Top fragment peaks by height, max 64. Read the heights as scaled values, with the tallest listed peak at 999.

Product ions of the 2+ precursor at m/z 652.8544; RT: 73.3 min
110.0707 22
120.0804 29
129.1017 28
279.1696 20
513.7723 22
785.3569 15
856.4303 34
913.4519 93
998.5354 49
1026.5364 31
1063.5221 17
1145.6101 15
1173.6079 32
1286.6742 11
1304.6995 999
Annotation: [(279.17, "y2+"), (1063.52, "y9+"), (856.43, "b7+"), (913.45, "b8+"), (1026.54, "b9+"), (513.77, "b9++"), (1173.61, "b10+"), (998.54, "a9+"), (1145.61, "a10+"), (1304.70, "p+"), (110.07, "H immonium"), (120.08, "F immonium")]
Matches: {"KLFNESHGIFL": "99%"}
Calculated mass: 1303.6925 Da
Mass error: +1.4 ppm
Intensity explained: 96%
Organism: Homo sapiens

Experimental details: Sample species: Homo sapiens. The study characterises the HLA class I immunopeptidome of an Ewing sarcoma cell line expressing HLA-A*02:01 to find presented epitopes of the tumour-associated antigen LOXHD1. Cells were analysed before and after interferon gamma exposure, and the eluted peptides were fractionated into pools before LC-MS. Conditions of this sample: run type: fraction series; strain: SK-N-MC expressing HLA-A*02:01; material: cells; health: Ewing sarcoma; treatment: untreated; extract: HLA class I peptides (bb7.2 immunoprecipitation); fraction: 2. No protease was used to prepare these peptides. Spectra were acquired on Orbitrap Fusion.